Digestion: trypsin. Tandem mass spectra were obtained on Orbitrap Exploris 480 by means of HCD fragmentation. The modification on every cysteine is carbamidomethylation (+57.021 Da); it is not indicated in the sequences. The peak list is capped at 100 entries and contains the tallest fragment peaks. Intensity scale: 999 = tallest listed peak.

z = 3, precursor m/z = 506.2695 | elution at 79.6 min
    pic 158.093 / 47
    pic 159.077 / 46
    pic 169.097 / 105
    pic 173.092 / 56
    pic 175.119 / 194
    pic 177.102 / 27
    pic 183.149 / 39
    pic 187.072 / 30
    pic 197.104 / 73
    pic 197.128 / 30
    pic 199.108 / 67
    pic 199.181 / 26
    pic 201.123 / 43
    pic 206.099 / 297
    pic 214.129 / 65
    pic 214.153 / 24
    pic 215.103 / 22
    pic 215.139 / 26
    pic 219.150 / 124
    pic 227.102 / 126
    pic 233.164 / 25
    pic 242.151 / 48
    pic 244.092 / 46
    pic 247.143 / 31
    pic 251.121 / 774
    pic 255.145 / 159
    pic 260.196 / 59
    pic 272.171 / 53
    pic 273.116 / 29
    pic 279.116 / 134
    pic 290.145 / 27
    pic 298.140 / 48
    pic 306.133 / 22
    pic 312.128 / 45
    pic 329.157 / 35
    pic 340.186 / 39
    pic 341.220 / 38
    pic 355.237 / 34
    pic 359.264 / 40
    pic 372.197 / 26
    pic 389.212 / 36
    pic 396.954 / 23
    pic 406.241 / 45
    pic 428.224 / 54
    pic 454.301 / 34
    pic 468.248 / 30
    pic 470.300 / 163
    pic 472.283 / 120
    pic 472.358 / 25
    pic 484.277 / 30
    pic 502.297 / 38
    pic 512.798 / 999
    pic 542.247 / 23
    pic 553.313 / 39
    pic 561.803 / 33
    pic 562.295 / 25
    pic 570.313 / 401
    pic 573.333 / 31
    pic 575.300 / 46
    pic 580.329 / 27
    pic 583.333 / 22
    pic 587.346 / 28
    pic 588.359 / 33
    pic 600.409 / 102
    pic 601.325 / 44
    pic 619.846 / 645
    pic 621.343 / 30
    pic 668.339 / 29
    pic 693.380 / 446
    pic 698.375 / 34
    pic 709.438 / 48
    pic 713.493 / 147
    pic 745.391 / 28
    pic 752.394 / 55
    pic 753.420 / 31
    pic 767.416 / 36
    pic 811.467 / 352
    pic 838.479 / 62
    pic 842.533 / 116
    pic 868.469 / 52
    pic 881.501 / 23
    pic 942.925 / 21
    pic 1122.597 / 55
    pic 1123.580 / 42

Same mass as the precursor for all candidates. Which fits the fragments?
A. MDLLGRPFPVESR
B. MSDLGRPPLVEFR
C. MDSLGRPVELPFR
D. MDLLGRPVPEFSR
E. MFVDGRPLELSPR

Option E. Series b and y, matched ions: 2 for A, 2 for B, 2 for C, 2 for D and 11 for E.

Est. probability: 0.99
Fragment ions: 175.119 y1 | 272.171 y2 | 472.283 y4 | 601.325 y5 | 811.467 y7 | 406.241 y7^2 | 512.798 y9^2 | 570.313 y10^2 | 619.846 y11^2 | 693.380 y12^2 | 279.116 b2 | 158.093 y1-17 | 255.145 y2-17 | 1122.597 y10-17 | 561.803 y10-17^2 | 251.121 a2 | 201.123 internal-LS | 214.129 internal-GR | 215.103 internal-VD | 219.150 internal-FV-28 | 247.143 internal-FV | 329.157 internal-DGR | 340.186 internal-PLE | 428.224 internal-VDGR